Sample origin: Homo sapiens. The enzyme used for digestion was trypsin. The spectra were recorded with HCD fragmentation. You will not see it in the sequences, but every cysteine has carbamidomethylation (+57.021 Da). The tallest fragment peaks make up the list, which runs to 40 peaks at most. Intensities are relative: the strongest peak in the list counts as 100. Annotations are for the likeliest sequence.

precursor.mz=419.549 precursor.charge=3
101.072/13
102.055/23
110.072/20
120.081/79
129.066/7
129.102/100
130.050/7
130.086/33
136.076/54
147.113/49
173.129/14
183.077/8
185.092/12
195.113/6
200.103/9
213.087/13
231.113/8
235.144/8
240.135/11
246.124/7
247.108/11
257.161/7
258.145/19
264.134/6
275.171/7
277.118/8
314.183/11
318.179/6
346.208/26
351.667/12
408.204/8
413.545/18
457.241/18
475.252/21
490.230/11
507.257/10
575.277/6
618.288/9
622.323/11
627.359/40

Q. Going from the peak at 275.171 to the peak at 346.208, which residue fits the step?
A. A gap of 71.037 fits alanine (A), residue mass 71.037.

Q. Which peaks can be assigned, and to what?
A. y1 147.113, y2 275.171, y3 346.208, y4 475.252, y5 622.323, b4 507.257, y1-H2O 129.102, y1-NH3 130.086, y2-H2O 257.161, y2-NH3 258.145, y4-H2O 457.241, b4-NH3 490.230, b5-NH3 618.288, a1 101.072, a2 264.134, precursor-H2O+++ 413.545, int AQ 200.103, int FE 277.118, immonium E 102.055, immonium F 120.081, immonium Y 136.076

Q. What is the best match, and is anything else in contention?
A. QYKSQFEAQK (0.99)

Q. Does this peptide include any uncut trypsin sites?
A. Missed after K3; count 1.

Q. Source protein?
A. Isocitrate dehydrogenase [NADP] cytoplasmic (IDH1, O75874), residues 234 to 243.

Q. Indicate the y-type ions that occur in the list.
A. y1, y2, y3, y4 and y5.

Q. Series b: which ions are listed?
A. b4.